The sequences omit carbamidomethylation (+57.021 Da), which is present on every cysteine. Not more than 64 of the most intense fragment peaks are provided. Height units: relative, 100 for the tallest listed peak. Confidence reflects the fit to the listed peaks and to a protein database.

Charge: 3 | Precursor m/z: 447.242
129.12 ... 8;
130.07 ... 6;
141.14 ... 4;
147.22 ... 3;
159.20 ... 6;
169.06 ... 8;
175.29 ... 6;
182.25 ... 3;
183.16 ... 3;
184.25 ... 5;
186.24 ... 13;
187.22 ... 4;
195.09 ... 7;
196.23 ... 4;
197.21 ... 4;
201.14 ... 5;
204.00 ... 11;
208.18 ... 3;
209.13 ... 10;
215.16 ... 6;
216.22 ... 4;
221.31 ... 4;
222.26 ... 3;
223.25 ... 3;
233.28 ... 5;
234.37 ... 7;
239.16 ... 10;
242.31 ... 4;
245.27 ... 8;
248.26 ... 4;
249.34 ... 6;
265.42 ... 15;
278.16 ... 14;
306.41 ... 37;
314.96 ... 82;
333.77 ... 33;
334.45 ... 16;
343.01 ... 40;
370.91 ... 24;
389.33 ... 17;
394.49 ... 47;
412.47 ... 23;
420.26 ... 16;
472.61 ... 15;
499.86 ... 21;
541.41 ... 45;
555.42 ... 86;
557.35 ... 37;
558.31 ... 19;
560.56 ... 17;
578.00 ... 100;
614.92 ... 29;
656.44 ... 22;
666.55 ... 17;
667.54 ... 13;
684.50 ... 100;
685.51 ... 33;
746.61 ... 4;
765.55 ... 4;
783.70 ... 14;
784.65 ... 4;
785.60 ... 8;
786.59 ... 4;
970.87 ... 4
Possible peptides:
  GKGQWVELTHGK - confident, 99%
Molecular formula: C60H94N18O17
Bond coverage: 5 of 11
Residues the ladder does not order: G1-K2, G3-W5, L8-G11
Peak assignments:
129.12 ... 8 (unassigned);
130.07 ... 6 (unassigned);
141.14 ... 4 (unassigned);
147.22 ... 3 (y1);
159.20 ... 6 (immonium W);
169.06 ... 8 (unassigned);
175.29 ... 6 (unassigned);
182.25 ... 3 (unassigned);
183.16 ... 3 (unassigned);
184.25 ... 5 (unassigned);
186.24 ... 13 (b2 or y2-H2O);
187.22 ... 4 (unassigned);
195.09 ... 7 (unassigned);
196.23 ... 4 (unassigned);
197.21 ... 4 (unassigned);
201.14 ... 5 (unassigned);
204.00 ... 11 (unassigned);
208.18 ... 3 (unassigned);
209.13 ... 10 (unassigned);
215.16 ... 6 (a3);
216.22 ... 4 (unassigned);
221.31 ... 4 (unassigned);
222.26 ... 3 (unassigned);
223.25 ... 3 (unassigned);
233.28 ... 5 (unassigned);
234.37 ... 7 (unassigned);
239.16 ... 10 (unassigned);
242.31 ... 4 (unassigned);
245.27 ... 8 (unassigned);
248.26 ... 4 (unassigned);
249.34 ... 6 (unassigned);
265.42 ... 15 (unassigned);
278.16 ... 14 (y5++);
306.41 ... 37 (unassigned);
314.96 ... 82 (unassigned);
333.77 ... 33 (y6-H2O++);
334.45 ... 16 (unassigned);
343.01 ... 40 (y6++);
370.91 ... 24 (unassigned);
389.33 ... 17 (unassigned);
394.49 ... 47 (unassigned);
412.47 ... 23 (unassigned);
420.26 ... 16 (unassigned);
472.61 ... 15 (unassigned);
499.86 ... 21 (unassigned);
541.41 ... 45 (unassigned);
555.42 ... 86 (y5);
557.35 ... 37 (b5);
558.31 ... 19 (unassigned);
560.56 ... 17 (unassigned);
578.00 ... 100 (y10++);
614.92 ... 29 (unassigned);
656.44 ... 22 (b6);
666.55 ... 17 (unassigned);
667.54 ... 13 (unassigned);
684.50 ... 100 (y6);
685.51 ... 33 (y6 iso1);
746.61 ... 4 (unassigned);
765.55 ... 4 (y7-H2O);
783.70 ... 14 (unassigned);
784.65 ... 4 (unassigned);
785.60 ... 8 (b7);
786.59 ... 4 (b7 iso1);
970.87 ... 4 (unassigned)

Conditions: The proteins had been digested by trypsin. Acquisition instrument: LTQ Orbitrap Velos. Expect fragment mass errors of up to 0.5 m/z.